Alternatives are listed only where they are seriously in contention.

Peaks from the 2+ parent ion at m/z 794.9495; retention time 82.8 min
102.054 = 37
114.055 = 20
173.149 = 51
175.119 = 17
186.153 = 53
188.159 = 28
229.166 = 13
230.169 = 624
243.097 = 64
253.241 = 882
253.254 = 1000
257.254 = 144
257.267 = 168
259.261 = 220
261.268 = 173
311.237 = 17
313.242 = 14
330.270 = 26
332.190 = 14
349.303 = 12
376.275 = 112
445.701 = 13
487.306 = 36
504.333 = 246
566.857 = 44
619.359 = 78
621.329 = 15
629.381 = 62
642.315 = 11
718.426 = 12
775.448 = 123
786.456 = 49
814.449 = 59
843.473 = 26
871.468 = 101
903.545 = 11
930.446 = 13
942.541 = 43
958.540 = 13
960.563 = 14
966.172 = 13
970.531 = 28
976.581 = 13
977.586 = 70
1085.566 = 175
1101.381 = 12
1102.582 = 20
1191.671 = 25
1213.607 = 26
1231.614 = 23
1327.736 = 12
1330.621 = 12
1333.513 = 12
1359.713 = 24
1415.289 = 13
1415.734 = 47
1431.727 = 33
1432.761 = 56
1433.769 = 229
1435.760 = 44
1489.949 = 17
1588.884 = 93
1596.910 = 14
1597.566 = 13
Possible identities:
1. (ac)-AEVDK(tmt)GVDQK(tmt) - secure, 99%
PTMs: acetylation on the N-terminus, a TMT 6/10/11-plex tag on K5 and a TMT 6/10/11-plex tag on K10
Theoretical neutral mass: 1587.8874 Da
Mass error: -1.8 ppm
Intensity explained: 35%
Bonds covered: 8 of 9
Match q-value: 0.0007
From protein: Wolfamin (MGAL_10B060138, A0A8B6EXV9)
Location: 2-11
Order taken from the database: V3-D4
Fragment assignments: 102.054 is imm(E), 114.055 is b1, 230.169 is intact tag, 243.097 is b2, 376.275 is y1, 487.306 is y2-NH3, 504.333 is y2, 566.857 is y6^2, 619.359 is y3, 718.426 is y4, 775.448 is y5, 786.456 is a5, 814.449 is b5, 843.473 is a6, 871.468 is b6, 942.541 is a7, 970.531 is b7, 1085.566 is b8, 1588.884 is precursor

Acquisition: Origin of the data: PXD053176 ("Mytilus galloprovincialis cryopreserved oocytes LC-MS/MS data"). Taxonomy: Mytilus galloprovincialis. Sample details: material: oocytes; multiplexed conditions: seawater control, DMSO 1.5 M, ethylene glycol 1.5 M, each cryoprotectant with flash freezing or monitored slow freezing; fraction: 1. The enzyme used for digestion was trypsin. Mass spectrometer: LTQ Orbitrap Elite.